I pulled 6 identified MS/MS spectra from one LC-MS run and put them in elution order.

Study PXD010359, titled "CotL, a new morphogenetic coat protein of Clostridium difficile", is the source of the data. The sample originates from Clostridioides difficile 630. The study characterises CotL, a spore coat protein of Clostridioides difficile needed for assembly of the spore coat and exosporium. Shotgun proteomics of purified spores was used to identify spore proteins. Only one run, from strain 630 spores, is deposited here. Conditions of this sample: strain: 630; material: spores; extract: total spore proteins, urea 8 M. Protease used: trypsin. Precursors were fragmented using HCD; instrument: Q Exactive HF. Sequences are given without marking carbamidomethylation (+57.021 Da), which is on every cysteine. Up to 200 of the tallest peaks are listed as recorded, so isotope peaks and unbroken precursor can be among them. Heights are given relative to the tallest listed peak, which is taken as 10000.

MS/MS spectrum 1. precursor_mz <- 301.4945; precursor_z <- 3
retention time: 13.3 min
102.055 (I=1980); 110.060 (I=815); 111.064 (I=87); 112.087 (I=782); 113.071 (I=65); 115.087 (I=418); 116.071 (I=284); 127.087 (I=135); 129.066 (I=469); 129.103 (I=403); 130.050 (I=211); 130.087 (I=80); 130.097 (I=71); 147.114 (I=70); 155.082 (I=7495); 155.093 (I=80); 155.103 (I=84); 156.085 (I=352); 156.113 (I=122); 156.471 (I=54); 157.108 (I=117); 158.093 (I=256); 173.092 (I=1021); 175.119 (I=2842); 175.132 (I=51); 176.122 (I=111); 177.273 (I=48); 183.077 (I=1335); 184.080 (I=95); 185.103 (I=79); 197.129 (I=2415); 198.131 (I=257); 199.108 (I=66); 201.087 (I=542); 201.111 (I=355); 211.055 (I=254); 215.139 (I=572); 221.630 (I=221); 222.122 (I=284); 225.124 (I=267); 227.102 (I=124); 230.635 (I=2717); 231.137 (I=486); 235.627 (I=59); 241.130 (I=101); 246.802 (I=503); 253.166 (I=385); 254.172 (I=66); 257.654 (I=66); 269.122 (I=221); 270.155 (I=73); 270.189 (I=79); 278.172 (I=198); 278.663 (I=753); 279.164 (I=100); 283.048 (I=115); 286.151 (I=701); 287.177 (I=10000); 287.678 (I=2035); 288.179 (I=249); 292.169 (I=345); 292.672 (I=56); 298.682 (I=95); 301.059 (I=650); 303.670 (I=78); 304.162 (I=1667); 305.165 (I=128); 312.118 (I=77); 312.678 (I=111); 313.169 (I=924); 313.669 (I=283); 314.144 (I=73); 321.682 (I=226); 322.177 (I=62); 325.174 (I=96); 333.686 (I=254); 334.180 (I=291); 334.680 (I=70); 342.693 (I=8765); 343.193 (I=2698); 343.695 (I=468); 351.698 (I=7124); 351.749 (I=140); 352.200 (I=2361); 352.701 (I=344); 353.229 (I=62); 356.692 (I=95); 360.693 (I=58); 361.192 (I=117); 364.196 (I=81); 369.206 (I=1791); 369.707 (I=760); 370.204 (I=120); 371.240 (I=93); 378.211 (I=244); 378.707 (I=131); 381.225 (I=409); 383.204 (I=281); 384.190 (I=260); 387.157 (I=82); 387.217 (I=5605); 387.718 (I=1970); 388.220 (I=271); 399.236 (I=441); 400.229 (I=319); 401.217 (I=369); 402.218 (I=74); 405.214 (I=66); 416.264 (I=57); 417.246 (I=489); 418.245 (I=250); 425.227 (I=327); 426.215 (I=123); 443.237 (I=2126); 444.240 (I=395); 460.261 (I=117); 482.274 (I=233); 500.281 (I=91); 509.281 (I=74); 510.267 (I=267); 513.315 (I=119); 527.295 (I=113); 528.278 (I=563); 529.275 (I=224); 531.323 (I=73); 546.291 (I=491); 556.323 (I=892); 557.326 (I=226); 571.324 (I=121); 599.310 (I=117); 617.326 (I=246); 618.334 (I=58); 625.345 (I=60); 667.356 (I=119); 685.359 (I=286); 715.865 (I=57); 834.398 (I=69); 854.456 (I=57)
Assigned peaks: 175.119 -> y1, 304.162 -> y2, 460.261 -> y3, 230.635 -> y3(2+), 287.177 -> y4(2+), 351.698 -> y5(2+), 387.217 -> y6(2+), 201.087 -> b2, 599.310 -> b5, 157.108 -> y1-18, 158.093 -> y1-17, 286.151 -> y2-18, 443.237 -> y3-17, 221.630 -> y3-18(2+), 222.122 -> y3-17(2+), 556.323 -> y4-17, 278.172 -> y4-18(2+), 278.663 -> y4-17(2+), 685.359 -> y5-17, 342.693 -> y5-18(2+), 378.211 -> y6-18(2+), 378.707 -> y6-17(2+), 183.077 -> b2-18, 312.118 -> b3-18, 102.055 -> a1, 173.092 -> a2, 571.324 -> a5, 381.225 -> int EIR-18, 399.236 -> int EIR, 528.278 -> int EIRE, 112.087 -> immonium R-17, 176.122 -> y1+i, 184.080 -> b2-18+i, 231.137 -> y3(2+)+i, 279.164 -> y4-17(2+)+i, 287.678 -> y4(2+)+i, 288.179 -> y4(2+)+2i, 305.165 -> y2+i, 343.193 -> y5-18(2+)+i, 343.695 -> y5-18(2+)+2i, 352.200 -> y5(2+)+i, 352.701 -> y5(2+)+2i, 387.718 -> y6(2+)+i, 388.220 -> y6(2+)+2i, 444.240 -> y3-17+i, 557.326 -> y4-17+i
Match: EAEIRER, 99%

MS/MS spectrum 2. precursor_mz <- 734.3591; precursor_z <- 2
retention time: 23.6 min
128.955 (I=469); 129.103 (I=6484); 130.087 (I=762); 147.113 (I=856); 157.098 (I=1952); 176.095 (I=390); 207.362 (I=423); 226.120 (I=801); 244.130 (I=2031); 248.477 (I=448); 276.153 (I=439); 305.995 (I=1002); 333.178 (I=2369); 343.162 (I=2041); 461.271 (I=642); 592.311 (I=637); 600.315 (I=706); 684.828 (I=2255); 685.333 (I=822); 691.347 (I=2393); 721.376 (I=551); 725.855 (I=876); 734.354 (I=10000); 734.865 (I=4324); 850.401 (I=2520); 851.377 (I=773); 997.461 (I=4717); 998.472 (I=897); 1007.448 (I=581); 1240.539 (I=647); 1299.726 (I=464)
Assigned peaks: 147.113 -> y1, 276.153 -> y2, 333.178 -> y3, 461.271 -> y4, 592.311 -> y5, 850.401 -> y7, 997.461 -> y8, 684.828 -> y12(2+), 157.098 -> b2, 343.162 -> b4, 1007.448 -> b9, 130.087 -> y1-17, 600.315 -> b6-18, 129.103 -> a2, 725.855 -> precursor-17(2+), 244.130 -> int DK, 685.333 -> y12(2+)+i, 998.472 -> y8+i
Match: VGADKFEEMKGEK, 99%

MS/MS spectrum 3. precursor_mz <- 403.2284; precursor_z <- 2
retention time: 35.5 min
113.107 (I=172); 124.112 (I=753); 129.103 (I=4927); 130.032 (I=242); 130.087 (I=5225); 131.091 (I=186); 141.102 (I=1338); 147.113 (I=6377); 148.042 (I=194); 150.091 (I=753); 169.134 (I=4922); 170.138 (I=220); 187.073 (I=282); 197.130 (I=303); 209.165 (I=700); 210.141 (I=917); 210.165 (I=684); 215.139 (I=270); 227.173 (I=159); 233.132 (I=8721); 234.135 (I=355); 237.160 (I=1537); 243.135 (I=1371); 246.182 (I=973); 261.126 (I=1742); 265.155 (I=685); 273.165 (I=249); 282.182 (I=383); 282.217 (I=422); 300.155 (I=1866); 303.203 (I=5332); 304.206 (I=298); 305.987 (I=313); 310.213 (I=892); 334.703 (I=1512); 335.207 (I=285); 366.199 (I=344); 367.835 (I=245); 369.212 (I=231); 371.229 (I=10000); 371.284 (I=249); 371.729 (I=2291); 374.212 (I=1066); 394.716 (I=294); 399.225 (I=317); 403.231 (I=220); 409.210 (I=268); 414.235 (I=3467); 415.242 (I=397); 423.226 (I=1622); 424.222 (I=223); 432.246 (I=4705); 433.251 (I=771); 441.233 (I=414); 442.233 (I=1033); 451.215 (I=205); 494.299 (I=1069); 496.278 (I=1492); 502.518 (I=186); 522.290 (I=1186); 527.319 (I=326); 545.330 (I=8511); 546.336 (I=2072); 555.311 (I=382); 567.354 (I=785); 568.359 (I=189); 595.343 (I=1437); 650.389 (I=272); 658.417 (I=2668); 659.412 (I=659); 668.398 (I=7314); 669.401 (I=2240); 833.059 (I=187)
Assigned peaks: 147.113 -> y1, 246.182 -> y2, 303.203 -> y3, 432.246 -> y4, 545.330 -> y5, 658.417 -> y6, 261.126 -> b2, 374.212 -> b3, 129.103 -> y1-18, 130.087 -> y1-17, 414.235 -> y4-18, 527.319 -> y5-18, 197.130 -> b2-64, 310.213 -> b3-64, 496.278 -> b5-64, 595.343 -> b6-64, 233.132 -> a2, 371.229 -> precursor-64(2+), 394.716 -> precursor-17(2+), 403.231 -> precursor(2+), 187.073 -> int EG, 215.139 -> int LE-28, 243.135 -> int LE, 300.155 -> int LEG, 399.225 -> int LEGV, 131.091 -> y1-17+i, 234.135 -> a2+i, 304.206 -> y3+i, 371.729 -> precursor-64(2+)+i, 415.242 -> y4-18+i, 433.251 -> y4+i, 546.336 -> y5+i
Match: M[+15.9949]LLEGVK, 99%

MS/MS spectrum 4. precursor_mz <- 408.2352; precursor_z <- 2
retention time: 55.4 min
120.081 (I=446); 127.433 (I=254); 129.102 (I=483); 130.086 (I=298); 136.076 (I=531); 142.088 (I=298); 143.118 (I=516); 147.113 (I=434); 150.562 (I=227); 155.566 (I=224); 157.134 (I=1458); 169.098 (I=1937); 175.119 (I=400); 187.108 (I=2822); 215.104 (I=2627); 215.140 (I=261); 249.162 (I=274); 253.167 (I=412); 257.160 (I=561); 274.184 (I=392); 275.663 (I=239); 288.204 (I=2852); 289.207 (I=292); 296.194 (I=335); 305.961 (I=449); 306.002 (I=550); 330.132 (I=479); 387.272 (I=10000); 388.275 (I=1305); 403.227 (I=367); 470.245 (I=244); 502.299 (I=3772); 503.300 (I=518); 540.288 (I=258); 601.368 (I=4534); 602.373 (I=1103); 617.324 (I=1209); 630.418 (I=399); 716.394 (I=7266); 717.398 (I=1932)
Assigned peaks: 387.272 -> y3, 502.299 -> y4, 601.368 -> y5, 716.394 -> y6, 215.104 -> b2, 257.160 -> y2-17, 187.108 -> a2, 330.132 -> int DVD, 388.275 -> y3+i, 503.300 -> y4+i, 602.373 -> y5+i, 717.398 -> y6+i
Match: VDVDLRV, 99%

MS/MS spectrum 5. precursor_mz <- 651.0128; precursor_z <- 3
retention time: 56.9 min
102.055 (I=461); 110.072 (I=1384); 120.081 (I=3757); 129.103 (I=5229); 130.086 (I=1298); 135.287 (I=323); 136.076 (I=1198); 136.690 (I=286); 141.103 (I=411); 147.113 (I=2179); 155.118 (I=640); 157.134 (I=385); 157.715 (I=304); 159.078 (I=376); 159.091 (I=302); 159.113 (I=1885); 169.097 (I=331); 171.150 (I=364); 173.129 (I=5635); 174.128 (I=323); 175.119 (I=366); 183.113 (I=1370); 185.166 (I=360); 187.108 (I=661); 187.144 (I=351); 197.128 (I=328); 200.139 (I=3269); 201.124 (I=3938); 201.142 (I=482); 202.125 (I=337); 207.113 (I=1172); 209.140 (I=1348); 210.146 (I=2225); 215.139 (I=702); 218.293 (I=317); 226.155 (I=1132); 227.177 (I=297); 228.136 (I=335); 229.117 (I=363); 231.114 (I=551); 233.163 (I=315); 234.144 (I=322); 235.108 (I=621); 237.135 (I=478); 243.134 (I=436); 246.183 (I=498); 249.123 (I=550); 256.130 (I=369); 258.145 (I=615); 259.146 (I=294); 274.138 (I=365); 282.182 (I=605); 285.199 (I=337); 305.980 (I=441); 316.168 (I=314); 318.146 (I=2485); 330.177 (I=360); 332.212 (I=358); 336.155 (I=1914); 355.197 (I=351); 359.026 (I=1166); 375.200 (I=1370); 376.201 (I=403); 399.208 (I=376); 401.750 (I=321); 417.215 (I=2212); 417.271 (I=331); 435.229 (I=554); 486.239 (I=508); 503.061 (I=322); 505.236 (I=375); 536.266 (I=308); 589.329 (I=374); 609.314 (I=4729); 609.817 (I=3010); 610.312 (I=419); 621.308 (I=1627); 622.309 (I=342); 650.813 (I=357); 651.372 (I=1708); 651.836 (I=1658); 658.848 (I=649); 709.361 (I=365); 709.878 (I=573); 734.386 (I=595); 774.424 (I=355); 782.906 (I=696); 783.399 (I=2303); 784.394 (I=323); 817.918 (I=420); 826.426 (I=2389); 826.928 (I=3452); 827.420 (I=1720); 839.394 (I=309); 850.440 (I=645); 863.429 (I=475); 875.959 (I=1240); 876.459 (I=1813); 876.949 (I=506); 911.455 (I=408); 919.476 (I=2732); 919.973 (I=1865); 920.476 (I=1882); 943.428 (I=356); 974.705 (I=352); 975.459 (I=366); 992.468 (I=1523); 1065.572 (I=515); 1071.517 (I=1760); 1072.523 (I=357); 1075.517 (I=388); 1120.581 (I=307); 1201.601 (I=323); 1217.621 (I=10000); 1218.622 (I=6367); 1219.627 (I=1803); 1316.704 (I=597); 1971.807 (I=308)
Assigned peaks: 147.113 -> y1, 621.308 -> y5, 734.386 -> y6, 863.429 -> y7, 992.468 -> y8, 1120.581 -> y9, 1316.704 -> y11, 658.848 -> y11(2+), 709.361 -> y12(2+), 782.906 -> y13(2+), 826.426 -> y14(2+), 875.959 -> y15(2+), 919.476 -> y16(2+), 201.124 -> b2, 1217.621 -> b11, 609.314 -> b11(2+), 129.103 -> y1-18, 130.086 -> y1-17, 975.459 -> y8-17, 817.918 -> y14-17(2+), 183.113 -> b2-18, 282.182 -> b3-18, 173.129 -> a2, 159.113 -> int SV-28, 169.097 -> int SV-18, 187.108 -> int SV, 197.128 -> int VP, 207.113 -> int SF-28, 215.139 -> int EL-28, 226.155 -> int PK, 231.114 -> int FT-18, 235.108 -> int SF, 243.134 -> int EL, 249.123 -> int FT, 256.130 -> int SVS-18, 258.145 -> int KE, 274.138 -> int SVS, 318.146 -> int SFT-18, 336.155 -> int SFT, 355.197 -> int PKE, 102.055 -> immonium E, 120.081 -> immonium F, 202.125 -> b2+i, 609.817 -> b11(2+)+i, 622.309 -> y5+i, 826.928 -> y14(2+)+i, 876.459 -> y15(2+)+i, 919.973 -> y16(2+)+i, 920.476 -> y16(2+)+2i, 1218.622 -> b11+i, 1219.627 -> b11+2i
Match: ISVSFTVPKEELGECKK, 99%

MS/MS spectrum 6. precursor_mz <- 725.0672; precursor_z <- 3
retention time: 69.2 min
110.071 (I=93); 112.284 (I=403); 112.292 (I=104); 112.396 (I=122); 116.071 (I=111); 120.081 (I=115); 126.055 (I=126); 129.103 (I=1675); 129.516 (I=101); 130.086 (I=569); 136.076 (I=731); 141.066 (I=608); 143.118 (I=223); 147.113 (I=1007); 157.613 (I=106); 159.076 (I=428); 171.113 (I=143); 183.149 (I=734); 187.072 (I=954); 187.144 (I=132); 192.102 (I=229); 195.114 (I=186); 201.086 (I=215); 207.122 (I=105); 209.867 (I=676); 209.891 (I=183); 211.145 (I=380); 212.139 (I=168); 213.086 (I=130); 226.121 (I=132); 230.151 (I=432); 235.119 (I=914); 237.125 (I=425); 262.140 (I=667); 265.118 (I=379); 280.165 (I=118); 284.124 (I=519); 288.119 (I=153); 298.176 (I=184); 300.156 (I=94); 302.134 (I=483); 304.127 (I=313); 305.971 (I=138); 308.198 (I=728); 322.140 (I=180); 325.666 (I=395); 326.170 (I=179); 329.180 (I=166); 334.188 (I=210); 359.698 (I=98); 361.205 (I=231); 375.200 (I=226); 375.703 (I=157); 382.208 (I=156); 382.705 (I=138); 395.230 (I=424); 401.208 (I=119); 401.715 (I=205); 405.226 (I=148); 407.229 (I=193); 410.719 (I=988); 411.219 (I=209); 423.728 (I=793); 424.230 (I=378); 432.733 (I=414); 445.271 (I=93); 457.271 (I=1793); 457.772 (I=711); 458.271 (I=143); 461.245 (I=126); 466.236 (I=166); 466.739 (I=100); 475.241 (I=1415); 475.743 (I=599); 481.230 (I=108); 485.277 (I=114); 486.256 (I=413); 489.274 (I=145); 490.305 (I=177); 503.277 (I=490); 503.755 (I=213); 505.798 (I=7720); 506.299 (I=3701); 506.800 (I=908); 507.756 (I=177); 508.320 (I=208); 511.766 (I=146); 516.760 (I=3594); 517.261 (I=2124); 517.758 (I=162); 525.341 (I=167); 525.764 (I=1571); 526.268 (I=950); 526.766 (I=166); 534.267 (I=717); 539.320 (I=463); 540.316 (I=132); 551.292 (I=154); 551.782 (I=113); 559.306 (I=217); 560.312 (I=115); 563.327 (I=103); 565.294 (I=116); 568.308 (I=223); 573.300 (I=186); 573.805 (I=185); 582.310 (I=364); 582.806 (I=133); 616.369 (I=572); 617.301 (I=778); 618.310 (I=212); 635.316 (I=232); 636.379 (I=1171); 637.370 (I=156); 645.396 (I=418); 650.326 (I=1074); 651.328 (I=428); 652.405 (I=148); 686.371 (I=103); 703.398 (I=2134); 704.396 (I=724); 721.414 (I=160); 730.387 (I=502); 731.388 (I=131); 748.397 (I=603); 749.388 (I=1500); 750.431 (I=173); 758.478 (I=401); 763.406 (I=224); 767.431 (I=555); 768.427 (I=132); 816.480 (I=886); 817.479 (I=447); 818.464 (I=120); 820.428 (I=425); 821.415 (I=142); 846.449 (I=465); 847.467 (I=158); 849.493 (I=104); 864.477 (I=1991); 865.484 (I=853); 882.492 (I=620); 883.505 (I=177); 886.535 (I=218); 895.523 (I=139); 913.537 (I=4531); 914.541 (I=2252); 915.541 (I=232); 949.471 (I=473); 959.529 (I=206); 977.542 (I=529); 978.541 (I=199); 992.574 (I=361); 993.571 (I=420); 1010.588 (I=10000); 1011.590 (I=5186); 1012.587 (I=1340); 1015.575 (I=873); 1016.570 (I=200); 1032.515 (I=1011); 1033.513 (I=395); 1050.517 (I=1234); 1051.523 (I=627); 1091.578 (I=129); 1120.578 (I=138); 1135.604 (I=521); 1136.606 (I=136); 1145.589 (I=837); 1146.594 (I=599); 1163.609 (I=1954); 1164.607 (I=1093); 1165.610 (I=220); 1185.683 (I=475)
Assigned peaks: 147.113 -> y1, 262.140 -> y2, 503.277 -> y4, 616.369 -> y5, 703.398 -> y6, 816.480 -> y7, 913.537 -> y8, 457.271 -> y8(2+), 1010.588 -> y9, 505.798 -> y9(2+), 187.072 -> b2, 288.119 -> b3, 650.326 -> b6, 325.666 -> b6(2+), 749.388 -> b7, 375.200 -> b7(2+), 820.428 -> b8, 410.719 -> b8(2+), 949.471 -> b9, 475.241 -> b9(2+), 1050.517 -> b10, 525.764 -> b10(2+), 1163.609 -> b11, 582.310 -> b11(2+), 129.103 -> y1-18, 130.086 -> y1-17, 485.277 -> y4-18, 486.256 -> y4-17, 686.371 -> y6-17, 895.523 -> y8-18, 992.574 -> y9-18, 993.571 -> y9-17, 401.715 -> b8-18(2+), 466.236 -> b9-18(2+), 1032.515 -> b10-18, 516.760 -> b10-18(2+), 1145.589 -> b11-18, 573.300 -> b11-18(2+), 159.076 -> a2, 1135.604 -> a11, 143.118 -> int VA-28, 171.113 -> int VA, 183.149 -> int LP-28, 195.114 -> int PP, 201.086 -> int AE, 207.122 -> int PH-28, 211.145 -> int LP, 212.139 -> int TK-18, 230.151 -> int TK, 235.119 -> int PH, 280.165 -> int PIS-18, 284.124 -> int AET-18, 298.176 -> int PIS, 300.156 -> int VAE, 302.134 -> int AET, 308.198 -> int LPP, 329.180 -> int SLQ, 334.188 -> int PHV, 395.230 -> int PPIS, 405.226 -> int PHVA, 534.267 -> int PHVAE, 539.320 -> int PISLQ, 635.316 -> int PHVAET, 652.405 -> int PISLQL, 110.071 -> immonium H, 326.170 -> b6(2+)+i, 375.703 -> b7(2+)+i, 411.219 -> b8(2+)+i, 457.772 -> y8(2+)+i, 458.271 -> y8(2+)+2i, 466.739 -> b9-18(2+)+i, 475.743 -> b9(2+)+i, 506.299 -> y9(2+)+i, 506.800 -> y9(2+)+2i, 517.261 -> b10-18(2+)+i, 526.268 -> b10(2+)+i, 526.766 -> b10(2+)+2i, 573.805 -> b11-18(2+)+i, 651.328 -> b6+i, 704.396 -> y6+i, 817.479 -> y7+i, 914.541 -> y8+i, 915.541 -> y8+2i, 1011.590 -> y9+i, 1012.587 -> y9+2i, 1033.513 -> b10-18+i, 1051.523 -> b10+i, 1136.606 -> a11+i, 1146.594 -> b11-18+i, 1164.607 -> b11+i, 1165.610 -> b11+2i
Match: ADTKPHVAETLPPISLQLDK, 99%